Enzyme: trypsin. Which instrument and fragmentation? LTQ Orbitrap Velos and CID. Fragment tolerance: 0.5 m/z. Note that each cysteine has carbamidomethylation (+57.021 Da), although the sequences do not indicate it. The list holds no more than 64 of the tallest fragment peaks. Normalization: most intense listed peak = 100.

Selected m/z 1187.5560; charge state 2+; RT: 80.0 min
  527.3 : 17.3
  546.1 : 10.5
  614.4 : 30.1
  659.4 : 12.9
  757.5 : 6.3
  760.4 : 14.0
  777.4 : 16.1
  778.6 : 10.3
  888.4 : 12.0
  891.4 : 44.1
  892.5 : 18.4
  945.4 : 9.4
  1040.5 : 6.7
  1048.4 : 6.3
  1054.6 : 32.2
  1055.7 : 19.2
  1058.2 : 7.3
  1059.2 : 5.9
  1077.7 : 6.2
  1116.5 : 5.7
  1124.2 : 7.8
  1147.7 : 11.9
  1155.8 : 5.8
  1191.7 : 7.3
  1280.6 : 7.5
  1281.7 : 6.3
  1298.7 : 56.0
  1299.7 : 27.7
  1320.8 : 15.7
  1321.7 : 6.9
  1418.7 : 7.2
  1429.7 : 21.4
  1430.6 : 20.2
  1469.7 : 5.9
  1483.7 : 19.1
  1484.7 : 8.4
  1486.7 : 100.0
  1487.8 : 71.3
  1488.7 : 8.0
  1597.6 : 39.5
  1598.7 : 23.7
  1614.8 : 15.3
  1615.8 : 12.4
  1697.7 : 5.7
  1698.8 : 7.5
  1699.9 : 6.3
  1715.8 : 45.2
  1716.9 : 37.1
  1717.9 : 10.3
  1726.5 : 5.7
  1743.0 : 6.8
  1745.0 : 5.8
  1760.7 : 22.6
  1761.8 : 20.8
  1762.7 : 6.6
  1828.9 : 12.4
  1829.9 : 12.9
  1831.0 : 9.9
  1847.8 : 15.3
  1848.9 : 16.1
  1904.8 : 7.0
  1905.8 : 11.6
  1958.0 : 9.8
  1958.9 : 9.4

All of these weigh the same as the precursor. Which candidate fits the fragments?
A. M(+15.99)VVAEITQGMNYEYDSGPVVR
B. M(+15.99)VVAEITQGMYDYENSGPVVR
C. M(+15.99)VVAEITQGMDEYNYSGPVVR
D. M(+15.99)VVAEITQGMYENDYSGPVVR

C

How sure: high
Peak identities: y5 (527.3), b5 (546.1), y6 (614.4), b6 (659.4), b7 (760.4), y7 (777.4), y7 M+1 (778.6), b8 (888.4), y8 (891.4), y8 M+1 (892.5), b9 (945.4), y9 (1054.6), y9 M+1 (1055.7), b11 (1191.7), y11-18 (1280.6), y11-18 M+1 (1281.7), y11 (1298.7), y11 M+1 (1299.7), y12 (1429.7), y12 M+1 (1430.6), y13-17 (1469.7), b13 (1483.7), b13 M+1 (1484.7), y13 (1486.7), y13 M+1 (1487.8), b14 (1597.6), b14 M+1 (1598.7), y14 (1614.8), y14 M+1 (1615.8), y15-18 (1697.7), y15-17 (1698.8), y15-17 M+1 (1699.9), y15 (1715.8), y15 M+1 (1716.9), b15 (1760.7), b15 M+1 (1761.8), y16 (1828.9), y16 M+1 (1829.9), b16 (1847.8), b16 M+1 (1848.9), b17 (1904.8), y17 (1958.0), y17 M+1 (1958.9)